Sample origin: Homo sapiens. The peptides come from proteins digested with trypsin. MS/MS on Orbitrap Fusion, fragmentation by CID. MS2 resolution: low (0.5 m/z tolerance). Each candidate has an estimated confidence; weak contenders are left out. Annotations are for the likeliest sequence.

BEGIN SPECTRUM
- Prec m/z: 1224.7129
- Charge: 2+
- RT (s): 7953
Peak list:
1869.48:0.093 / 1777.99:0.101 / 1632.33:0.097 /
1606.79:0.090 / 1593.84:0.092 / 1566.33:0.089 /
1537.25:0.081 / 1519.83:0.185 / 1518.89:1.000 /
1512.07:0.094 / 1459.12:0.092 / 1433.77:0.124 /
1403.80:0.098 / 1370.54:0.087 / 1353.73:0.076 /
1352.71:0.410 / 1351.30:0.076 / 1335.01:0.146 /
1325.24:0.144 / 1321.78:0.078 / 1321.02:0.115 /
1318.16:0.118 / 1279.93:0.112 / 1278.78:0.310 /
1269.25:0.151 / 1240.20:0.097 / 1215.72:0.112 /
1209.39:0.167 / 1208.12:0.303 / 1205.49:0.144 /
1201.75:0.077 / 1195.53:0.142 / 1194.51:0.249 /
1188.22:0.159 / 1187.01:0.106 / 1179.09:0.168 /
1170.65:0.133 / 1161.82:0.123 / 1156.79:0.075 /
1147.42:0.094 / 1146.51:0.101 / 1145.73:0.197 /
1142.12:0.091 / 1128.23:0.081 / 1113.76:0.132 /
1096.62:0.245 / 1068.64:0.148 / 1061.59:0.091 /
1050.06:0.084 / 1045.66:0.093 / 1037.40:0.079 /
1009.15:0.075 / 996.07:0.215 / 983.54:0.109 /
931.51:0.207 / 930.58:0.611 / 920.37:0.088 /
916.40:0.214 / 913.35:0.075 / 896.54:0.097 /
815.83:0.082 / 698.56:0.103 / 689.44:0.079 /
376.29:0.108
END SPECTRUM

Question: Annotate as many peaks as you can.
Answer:
ion	m/z
y1	376.29
y4	689.44
b7	896.54
y6-NH3	913.35
y6	930.58
y6 isotope	931.51
b8	983.54
y17++	996.07
b18++	1037.40
y7	1045.66
a9	1068.64
b9	1096.62
parent-H2O++	1215.72
y10	1352.71
y10 isotope	1353.73
b12	1403.80
b13	1518.89
b13 isotope	1519.83
y15	1777.99

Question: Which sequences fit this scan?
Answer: (tmt)-VEGRPGASLPPLDLQALEK(tmt)
ID confidence: 0.99
Alternatives: n/a